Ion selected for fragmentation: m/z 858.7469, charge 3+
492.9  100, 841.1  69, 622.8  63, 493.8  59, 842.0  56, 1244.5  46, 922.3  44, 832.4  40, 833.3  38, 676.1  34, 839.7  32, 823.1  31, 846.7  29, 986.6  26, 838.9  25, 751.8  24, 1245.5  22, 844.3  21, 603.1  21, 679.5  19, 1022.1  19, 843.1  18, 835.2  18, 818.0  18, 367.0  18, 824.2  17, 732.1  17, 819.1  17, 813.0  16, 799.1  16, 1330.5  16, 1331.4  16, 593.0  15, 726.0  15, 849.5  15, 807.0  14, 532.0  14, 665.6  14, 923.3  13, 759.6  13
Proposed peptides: {"(pyro)-QMC(cam)EAEGTTLLIPSSLDEIENLK": "90%"}
Modified residues: cyclisation to pyroglutamate on the N-terminus and carbamidomethylation on C3
Formula: C109H180N26O41S2
Calculated mass: 2573.2241 Da
Error: -2.0 ppm
Share of listed intensity explained: 29%
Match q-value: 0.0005
Precursor neutral mass: 2573.219 Da
Order taken from the database: Q1-E4, G7-L11, P13-K23
Fragment ions:
492.9  100 "?", 841.1  69 "?", 622.8  63 "y11++", 493.8  59 "?", 842.0  56 "?", 1244.5  46 "y11", 922.3  44 "y17++", 832.4  40 "?", 833.3  38 "?", 676.1  34 "?", 839.7  32 "?", 823.1  31 "?", 846.7  29 "?", 986.6  26 "y18++", 838.9  25 "?", 751.8  24 "?", 1245.5  22 "y11 isotope", 844.3  21 "?", 603.1  21 "b5", 679.5  19 "y12++", 1022.1  19 "y19++", 843.1  18 "?", 835.2  18 "?", 818.0  18 "?", 367.0  18 "?", 824.2  17 "?", 732.1  17 "b6", 819.1  17 "?", 813.0  16 "?", 799.1  16 "?", 1330.5  16 "b12", 1331.4  16 "b12 isotope", 593.0  15 "?", 726.0  15 "?", 849.5  15 "?", 807.0  14 "?", 532.0  14 "b4", 665.6  14 "?", 923.3  13 "?", 759.6  13 "?"

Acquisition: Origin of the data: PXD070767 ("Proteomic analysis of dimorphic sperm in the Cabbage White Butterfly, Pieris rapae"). The sample analysed here came from Pieris rapae rapae. Sample details: health: wild-caught adult male. Digestion of the proteins employed trypsin. Mass spectrometer: Orbitrap Fusion Lumos. Fragmentation method: CID. Fragments were measured at unit resolution, so match them within 0.5 m/z.